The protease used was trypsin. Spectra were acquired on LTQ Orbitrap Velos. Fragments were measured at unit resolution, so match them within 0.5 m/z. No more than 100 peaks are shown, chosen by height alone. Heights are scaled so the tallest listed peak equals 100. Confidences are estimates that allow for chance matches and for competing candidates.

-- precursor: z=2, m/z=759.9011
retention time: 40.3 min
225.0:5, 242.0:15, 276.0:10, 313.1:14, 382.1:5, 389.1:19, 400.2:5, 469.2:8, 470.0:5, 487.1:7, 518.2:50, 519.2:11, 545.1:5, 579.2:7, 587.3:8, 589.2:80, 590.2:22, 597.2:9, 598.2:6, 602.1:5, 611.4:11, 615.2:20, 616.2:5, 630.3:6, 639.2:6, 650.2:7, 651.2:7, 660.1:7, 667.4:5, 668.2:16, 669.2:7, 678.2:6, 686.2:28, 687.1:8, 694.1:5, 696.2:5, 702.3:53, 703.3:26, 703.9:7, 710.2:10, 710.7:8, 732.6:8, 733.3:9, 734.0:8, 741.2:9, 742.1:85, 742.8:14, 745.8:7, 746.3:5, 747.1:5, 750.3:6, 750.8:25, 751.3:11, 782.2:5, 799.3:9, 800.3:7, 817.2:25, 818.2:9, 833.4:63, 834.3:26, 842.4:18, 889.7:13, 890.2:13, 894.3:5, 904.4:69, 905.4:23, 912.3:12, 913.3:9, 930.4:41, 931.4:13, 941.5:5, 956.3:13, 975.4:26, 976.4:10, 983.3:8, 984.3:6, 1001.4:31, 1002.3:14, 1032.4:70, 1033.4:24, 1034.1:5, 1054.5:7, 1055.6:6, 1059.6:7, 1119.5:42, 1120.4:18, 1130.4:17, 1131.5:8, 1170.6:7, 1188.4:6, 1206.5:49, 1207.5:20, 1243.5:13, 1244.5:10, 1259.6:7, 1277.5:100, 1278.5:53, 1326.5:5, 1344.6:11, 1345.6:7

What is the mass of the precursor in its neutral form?
1517.788 Da, obtained as 2 × (m/z − 1.00728).

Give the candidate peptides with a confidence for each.
LQASSGAAMIAELTR
Est. probability: 0.99

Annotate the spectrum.
* 225.0 = b2-NH3
* 242.0 = b2
* 276.0 = y2
* 313.1 = b3
* 382.1 = b4-H2O
* 389.1 = y3
* 400.2 = b4
* 469.2 = b5-H2O
* 487.1 = b5
* 518.2 = y4
* 519.2 = y4 M+1
* 589.2 = y5
* 590.2 = y5 M+1
* 597.2 = b7-H2O
* 615.2 = b7
* 616.2 = b7 M+1
* 639.2 = y13²⁺
* 668.2 = b8-H2O
* 686.2 = b8
* 687.1 = b8 M+1
* 702.3 = y6
* 750.8 = precursor-H2O²⁺
* 799.3 = b9-H2O
* 817.2 = b9
* 818.2 = b9 M+1
* 833.4 = y7
* 834.3 = y7 M+1
* 904.4 = y8
* 905.4 = y8 M+1
* 930.4 = b10
* 931.4 = b10 M+1
* 975.4 = y9
* 976.4 = y9 M+1
* 983.3 = b11-H2O
* 1001.4 = b11
* 1002.3 = b11 M+1
* 1032.4 = y10
* 1033.4 = y10 M+1
* 1119.5 = y11
* 1120.4 = y11 M+1
* 1130.4 = b12
* 1131.5 = b12 M+1
* 1188.4 = y12-H2O
* 1206.5 = y12
* 1207.5 = y12 M+1
* 1243.5 = b13
* 1244.5 = b13 M+1
* 1259.6 = y13-H2O
* 1277.5 = y13
* 1278.5 = y13 M+1
* 1326.5 = b14-H2O
* 1344.6 = b14
* 1345.6 = b14 M+1

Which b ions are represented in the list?
b2, b3, b4, b5, b7, b8, b9, b10, b11, b12, b13 and b14.

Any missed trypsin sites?
No missed sites.

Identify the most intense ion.
Peak at m/z 1277.5, assigned y13: the last 13 residues (ASSGAAMIAELTR), charge 1+.

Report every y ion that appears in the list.
y2, y3, y4, y5, y6, y7, y8, y9, y10, y11, y12 and y13.